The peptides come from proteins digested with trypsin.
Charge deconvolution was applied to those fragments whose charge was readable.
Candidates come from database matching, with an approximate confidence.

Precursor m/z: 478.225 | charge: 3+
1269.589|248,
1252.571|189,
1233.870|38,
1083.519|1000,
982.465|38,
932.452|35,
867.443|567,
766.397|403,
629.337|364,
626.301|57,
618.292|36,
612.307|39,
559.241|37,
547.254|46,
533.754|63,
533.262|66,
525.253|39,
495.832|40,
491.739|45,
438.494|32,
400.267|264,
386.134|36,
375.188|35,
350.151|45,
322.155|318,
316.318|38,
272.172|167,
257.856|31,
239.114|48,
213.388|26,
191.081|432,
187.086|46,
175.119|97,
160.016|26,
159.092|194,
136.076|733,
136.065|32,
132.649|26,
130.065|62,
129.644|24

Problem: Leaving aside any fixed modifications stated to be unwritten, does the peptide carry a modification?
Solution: None.

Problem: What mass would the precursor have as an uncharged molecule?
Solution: The expression (m/z − 1.00728) × 3 evaluates to 1431.653 Da.

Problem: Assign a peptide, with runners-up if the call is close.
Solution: YWTDTHNDKPR (0.99)

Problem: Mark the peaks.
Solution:
y1: 175.119
y2: 272.172
y3: 400.267
y5: 629.337
y6: 766.397
y7: 867.443
y8: 982.465
y8^2+: 491.739
y9: 1083.519
y10: 1269.589
b2: 350.151
y5-NH3: 612.307
y6-NH3^2+: 375.188
y9-H2O^2+: 533.262
y9-NH3^2+: 533.754
y10-NH3: 1252.571
y10-H2O^2+: 626.301
a2: 322.155
int(TH): 239.114
immonium Y: 136.076
immonium W: 159.092